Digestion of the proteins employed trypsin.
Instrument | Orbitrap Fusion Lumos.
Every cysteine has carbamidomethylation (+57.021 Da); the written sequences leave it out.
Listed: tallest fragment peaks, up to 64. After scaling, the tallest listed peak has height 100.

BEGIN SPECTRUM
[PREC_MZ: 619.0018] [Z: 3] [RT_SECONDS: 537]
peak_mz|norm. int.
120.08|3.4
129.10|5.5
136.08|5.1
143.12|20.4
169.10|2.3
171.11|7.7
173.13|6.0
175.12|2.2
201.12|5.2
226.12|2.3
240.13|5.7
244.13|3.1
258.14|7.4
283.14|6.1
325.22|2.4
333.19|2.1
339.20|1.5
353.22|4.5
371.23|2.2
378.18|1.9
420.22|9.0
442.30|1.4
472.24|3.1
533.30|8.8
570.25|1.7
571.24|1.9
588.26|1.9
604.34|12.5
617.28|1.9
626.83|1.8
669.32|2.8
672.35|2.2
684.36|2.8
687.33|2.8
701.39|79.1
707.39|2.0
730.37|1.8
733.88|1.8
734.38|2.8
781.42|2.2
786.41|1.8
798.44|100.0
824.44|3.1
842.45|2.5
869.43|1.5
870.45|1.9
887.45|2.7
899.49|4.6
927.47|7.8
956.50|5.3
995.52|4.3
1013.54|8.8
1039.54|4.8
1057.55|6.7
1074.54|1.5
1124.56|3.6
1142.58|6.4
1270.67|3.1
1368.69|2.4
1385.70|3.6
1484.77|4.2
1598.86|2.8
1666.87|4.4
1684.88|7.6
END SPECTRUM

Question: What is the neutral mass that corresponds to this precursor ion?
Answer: Take the m/z, subtract 1.00728, multiply what remains by 3, and you get 1853.984 Da.

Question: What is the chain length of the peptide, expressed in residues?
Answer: It has 18 residues.

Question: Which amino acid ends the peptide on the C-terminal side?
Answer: It is arginine (R).

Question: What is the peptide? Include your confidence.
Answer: GLSLVDKENTPPALSGTR - high

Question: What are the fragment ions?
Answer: {"798.44": "y_8+", "701.39": "y_7+", "143.12": "a_2+", "604.34": "y_6+", "420.22": "y_4+", "1013.54": "y_10+", "533.30": "y_5+", "171.11": "b_2+", "1684.88": "y_16+", "258.14": "b_3+", "1057.55": "b_10+", "1142.58": "y_11+", "173.13": "internal-LS-CO", "240.13": "b_3-H2O+", "956.50": "b_9+", "201.12": "internal-LS", "1039.54": "b_10-H2O+", "899.49": "y_9+", "353.22": "b_4-H2O+", "1666.87": "y_16-H2O+", "995.52": "y_10-H2O+", "1484.77": "y_14+", "1124.56": "y_11-H2O+", "1385.70": "y_13+", "244.13": "internal-DK", "472.24": "internal-VDKE", "1270.67": "y_12+", "734.38": "y_14-NH3++", "842.45": "b_8+", "169.10": "internal-PA", "175.12": "y_1+", "371.23": "b_4+", "781.42": "y_8-NH3+", "333.19": "y_3+", "626.83": "y_12-H2O++", "733.88": "y_14-H2O++"}

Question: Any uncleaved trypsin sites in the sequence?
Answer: The peptide has 1, after K7.

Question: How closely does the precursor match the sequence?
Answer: Error in ppm: -0.6 (calculated m/z 619.0022).

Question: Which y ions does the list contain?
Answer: y1, y3, y4, y5, y6, y7, y8, y9, y10, y11, y12, y13, y14 and y16.